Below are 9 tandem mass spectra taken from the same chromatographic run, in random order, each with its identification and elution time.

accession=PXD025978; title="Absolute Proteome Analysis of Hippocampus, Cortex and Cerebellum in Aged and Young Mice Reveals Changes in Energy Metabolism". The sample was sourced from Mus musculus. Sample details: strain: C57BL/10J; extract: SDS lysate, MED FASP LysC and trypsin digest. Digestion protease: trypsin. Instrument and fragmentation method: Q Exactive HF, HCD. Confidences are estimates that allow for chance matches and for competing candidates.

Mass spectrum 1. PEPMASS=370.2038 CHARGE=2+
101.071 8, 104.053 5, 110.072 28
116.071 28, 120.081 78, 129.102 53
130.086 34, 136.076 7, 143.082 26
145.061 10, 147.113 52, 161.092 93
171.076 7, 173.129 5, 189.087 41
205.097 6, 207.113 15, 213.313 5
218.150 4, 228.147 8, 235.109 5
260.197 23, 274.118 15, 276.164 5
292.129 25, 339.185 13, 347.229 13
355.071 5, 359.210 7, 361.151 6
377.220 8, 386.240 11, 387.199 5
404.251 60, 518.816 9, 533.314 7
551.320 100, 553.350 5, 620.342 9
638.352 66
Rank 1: TSFGSLK
Assignment confidence: very strong
Fragment matches: 120.08 Imm-F, 129.10 y1-H2O+, 130.09 y1-NH3+, 145.06 int GS, 147.11 y1+, 161.09 a2+, 171.08 b2-H2O+, 189.09 b2+, 205.10 int FG, 207.11 int SF-CO, 235.11 int SF, 260.20 y2+, 274.12 int SFG-H2O, 276.16 y5++, 292.13 int SFG, 347.23 y3+, 386.24 y4-H2O+, 404.25 y4+, 533.31 y5-H2O+, 551.32 y5+, 620.34 y6-H2O+, 638.35 y6+
RT (min): 36.6

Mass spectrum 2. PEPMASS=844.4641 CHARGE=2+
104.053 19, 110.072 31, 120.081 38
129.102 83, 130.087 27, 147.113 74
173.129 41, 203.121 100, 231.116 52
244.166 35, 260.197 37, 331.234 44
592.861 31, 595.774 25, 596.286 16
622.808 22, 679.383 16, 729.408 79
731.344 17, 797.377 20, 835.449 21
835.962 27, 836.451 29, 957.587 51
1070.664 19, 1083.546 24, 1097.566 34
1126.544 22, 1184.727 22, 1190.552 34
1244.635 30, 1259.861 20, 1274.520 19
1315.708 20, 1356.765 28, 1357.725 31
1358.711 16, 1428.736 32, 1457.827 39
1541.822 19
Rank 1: MVTGDNINTARAIAIK
Assignment confidence: very strong
Fragment matches: 104.05 Imm-M, 129.10 y1-H2O+, 130.09 y1-NH3+, 147.11 y1+, 203.12 a2+, 231.12 b2+, 260.20 y2+, 331.23 y3+, 592.86 y11++, 622.81 b12++, 729.41 y14++, 731.34 b7+, 835.45 prec-H2O++, 835.96 prec-NH3++, 957.59 y9+, 1070.66 y10+, 1184.73 y11+, 1356.77 y13+, 1428.74 b14+, 1457.83 y14+, 1541.82 b15+
RT (min): 59.2

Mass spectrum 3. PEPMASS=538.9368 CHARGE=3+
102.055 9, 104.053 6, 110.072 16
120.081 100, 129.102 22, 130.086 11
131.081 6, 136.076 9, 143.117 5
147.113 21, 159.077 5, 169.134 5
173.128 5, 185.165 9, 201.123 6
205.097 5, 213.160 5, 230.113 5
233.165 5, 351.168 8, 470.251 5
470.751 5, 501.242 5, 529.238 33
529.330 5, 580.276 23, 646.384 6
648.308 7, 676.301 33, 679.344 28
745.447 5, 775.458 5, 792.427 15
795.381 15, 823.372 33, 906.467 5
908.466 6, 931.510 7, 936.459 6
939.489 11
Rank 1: RENEFFIVTQTCK
Assignment confidence: very strong
Fragment matches: 102.06 Imm-E, 120.08 Imm-F, 129.10 y1-H2O+, 130.09 y1-NH3+, 147.11 y1+, 173.13 int VT-CO, 185.17 int IV-CO, 201.12 int VT, 213.16 int IV, 230.11 int TQ, 351.17 y3+, 470.25 y8++, 470.75 y8++ M+1, 501.24 a4+, 529.24 b4+, 580.28 y5+, 648.31 a5+, 676.30 b5+, 679.34 y6+, 792.43 y7+, 795.38 a6+, 823.37 b6+, 908.47 a7+, 936.46 b7+, 939.49 y8+
RT (min): 69.2

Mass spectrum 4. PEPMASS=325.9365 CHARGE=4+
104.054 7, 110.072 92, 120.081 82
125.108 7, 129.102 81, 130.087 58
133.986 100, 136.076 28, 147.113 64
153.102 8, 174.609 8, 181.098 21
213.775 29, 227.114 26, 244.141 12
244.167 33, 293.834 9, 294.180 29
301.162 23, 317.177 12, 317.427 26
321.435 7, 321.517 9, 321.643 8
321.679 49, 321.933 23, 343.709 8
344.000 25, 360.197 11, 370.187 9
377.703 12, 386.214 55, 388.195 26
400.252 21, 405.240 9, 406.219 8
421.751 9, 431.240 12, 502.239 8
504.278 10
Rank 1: SRGSNLRVHFK
Assignment confidence: very strong
Fragment matches: 110.07 Imm-H, 120.08 Imm-F, 129.10 y1-H2O+, 130.09 y1-NH3+, 147.11 y1+, 227.11 b2-NH3+, 244.14 b2+, 294.18 y2+, 301.16 b3+, 321.44 prec-H2O++++, 321.68 prec-NH3++++, 321.93 prec-NH3++++ M+1, 343.71 y5++, 360.20 a4+, 370.19 b4-H2O+, 377.70 b7-NH3++, 386.21 b7++, 388.20 b4+, 400.25 y6++, 405.24 y10+++, 431.24 y3+, 502.24 b5+, 504.28 b9++
RT (min): 20.9

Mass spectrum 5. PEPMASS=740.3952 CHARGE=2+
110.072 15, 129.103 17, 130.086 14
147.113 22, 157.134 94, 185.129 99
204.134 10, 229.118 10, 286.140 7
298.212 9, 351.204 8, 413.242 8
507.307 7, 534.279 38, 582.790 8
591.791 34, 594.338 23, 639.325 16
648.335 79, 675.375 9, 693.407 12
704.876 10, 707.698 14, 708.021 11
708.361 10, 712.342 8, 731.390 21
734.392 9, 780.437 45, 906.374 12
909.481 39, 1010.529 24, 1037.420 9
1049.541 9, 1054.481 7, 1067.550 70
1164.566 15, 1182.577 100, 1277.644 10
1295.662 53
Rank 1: AIIDGTESVSRFGK
Assignment confidence: very strong
Fragment matches: 129.10 y1-H2O+, 130.09 y1-NH3+, 147.11 y1+, 157.13 a2+, 185.13 b2+, 204.13 y2+, 229.12 int ID, 286.14 int IDG, 298.21 b3+, 351.20 y3+, 413.24 b4+, 507.31 y4+, 534.28 y10++, 582.79 y11-H2O++, 591.79 y11++, 594.34 y5+, 639.33 y12-H2O++, 648.34 y12++, 693.41 y6+, 704.88 y13++, 731.39 prec-H2O++, 780.44 y7+, 909.48 y8+, 1010.53 y9+, 1049.54 y10-H2O+, 1067.55 y10+, 1164.57 y11-H2O+, 1182.58 y11+, 1277.64 y12-H2O+, 1295.66 y12+
RT (min): 57.2

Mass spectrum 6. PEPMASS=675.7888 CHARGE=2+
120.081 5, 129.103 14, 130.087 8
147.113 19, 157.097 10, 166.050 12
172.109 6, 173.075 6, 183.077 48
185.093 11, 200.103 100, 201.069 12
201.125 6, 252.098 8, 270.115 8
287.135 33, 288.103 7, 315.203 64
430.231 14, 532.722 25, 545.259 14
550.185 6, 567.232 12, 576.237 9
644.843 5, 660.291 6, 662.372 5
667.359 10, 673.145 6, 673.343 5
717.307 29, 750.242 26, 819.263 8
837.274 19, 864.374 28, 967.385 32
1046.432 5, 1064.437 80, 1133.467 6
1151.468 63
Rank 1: AQSPCFGDDDPAK
Assignment confidence: very strong
Fragment matches: 120.08 Imm-F, 129.10 y1-H2O+, 130.09 y1-NH3+, 147.11 y1+, 157.10 int SP-CO, 172.11 a2+, 173.08 int PC-CO, 183.08 b2-NH3+, 185.09 int SP, 200.10 b2+, 201.07 int PC, 201.13 y2-NH3+, 287.14 b3+, 288.10 int SPC, 315.20 y3+, 430.23 y4+, 532.72 y10++, 545.26 y5+, 567.23 y11-H2O++, 576.24 y11++, 717.31 y7+, 864.37 y8+, 967.39 y9+, 1046.43 y10-H2O+, 1064.44 y10+, 1133.47 y11-H2O+, 1151.47 y11+
RT (min): 42.7

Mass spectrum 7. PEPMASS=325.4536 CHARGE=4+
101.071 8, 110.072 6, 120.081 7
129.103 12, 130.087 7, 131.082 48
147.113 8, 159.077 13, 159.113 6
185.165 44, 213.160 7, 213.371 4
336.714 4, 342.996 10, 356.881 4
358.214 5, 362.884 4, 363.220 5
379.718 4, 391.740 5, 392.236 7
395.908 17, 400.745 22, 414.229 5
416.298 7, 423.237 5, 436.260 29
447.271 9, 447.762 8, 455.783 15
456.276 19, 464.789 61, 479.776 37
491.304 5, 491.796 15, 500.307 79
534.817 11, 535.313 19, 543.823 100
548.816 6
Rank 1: LVSAQIRDRLK
Assignment confidence: very strong
Fragment matches: 101.07 Imm-Q, 129.10 y1-H2O+, 130.09 y1-NH3+, 131.08 int SA-CO, 147.11 y1+, 159.08 int SA, 185.17 a2+, 213.16 b2+, 362.88 y9+++, 363.22 y9+++ M+1, 395.91 y10+++, 416.30 y3+, 455.78 y7-H2O++, 456.28 y7-NH3++, 464.79 y7++, 491.30 y8-H2O++, 491.80 y8-NH3++, 500.31 y8++, 534.82 y9-H2O++, 535.31 y9-NH3++, 543.82 y9++
RT (min): 38.1

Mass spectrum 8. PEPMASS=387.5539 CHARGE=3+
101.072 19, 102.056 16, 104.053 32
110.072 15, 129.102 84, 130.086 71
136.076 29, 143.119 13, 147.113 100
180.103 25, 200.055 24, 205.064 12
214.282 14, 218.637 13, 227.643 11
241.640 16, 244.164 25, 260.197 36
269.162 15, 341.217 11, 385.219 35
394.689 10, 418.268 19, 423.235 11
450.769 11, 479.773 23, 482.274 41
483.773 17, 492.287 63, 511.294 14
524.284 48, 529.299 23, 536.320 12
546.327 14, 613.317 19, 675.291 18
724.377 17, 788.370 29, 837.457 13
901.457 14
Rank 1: LM(ox)REQNILK
Assignment confidence: very strong
Fragment matches: 101.07 Imm-Q, 102.06 Imm-E, 104.05 Imm-M, 129.10 y1-H2O+, 130.09 y1-NH3+, 147.11 y1+, 244.16 y4++, 260.20 y2+, 341.22 int NIL, 394.69 b6++, 450.77 y7++, 482.27 b4-CH4SO+, 492.29 y8-CH4SO++, 524.28 y8++, 724.38 b6-CH4SO+, 788.37 b6+, 837.46 b7-CH4SO+, 901.46 b7+
RT (min): 29.8

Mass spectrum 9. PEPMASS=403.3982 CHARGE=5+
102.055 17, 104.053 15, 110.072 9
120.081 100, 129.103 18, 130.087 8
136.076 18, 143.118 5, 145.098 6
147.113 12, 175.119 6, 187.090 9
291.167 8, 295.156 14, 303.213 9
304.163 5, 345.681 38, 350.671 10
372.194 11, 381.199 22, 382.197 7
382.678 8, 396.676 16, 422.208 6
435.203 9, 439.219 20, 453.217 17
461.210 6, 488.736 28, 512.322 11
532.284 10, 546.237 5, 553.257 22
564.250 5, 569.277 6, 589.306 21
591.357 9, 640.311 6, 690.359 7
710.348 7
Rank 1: GDYHRYLAEFATGNDRK
Assignment confidence: very strong
Fragment matches: 102.06 Imm-E, 110.07 Imm-H, 120.08 Imm-F, 129.10 y1-H2O+, 130.09 y1-NH3+, 136.08 Imm-Y, 147.11 y1+, 295.16 y5++, 303.21 y2+, 345.68 y6++, 372.19 y7-H2O++, 381.20 y7++, 396.68 b6++, 453.22 b7++, 488.74 b8++, 532.28 y4+, 553.26 b9++, 589.31 y5+, 690.36 y6+
Looks chimeric with: LKPTMAFMSGK (3+), giving 291.17 y3+, 422.21 y4+, 569.28 y5+, 640.31 y6+
RT (min): 55.3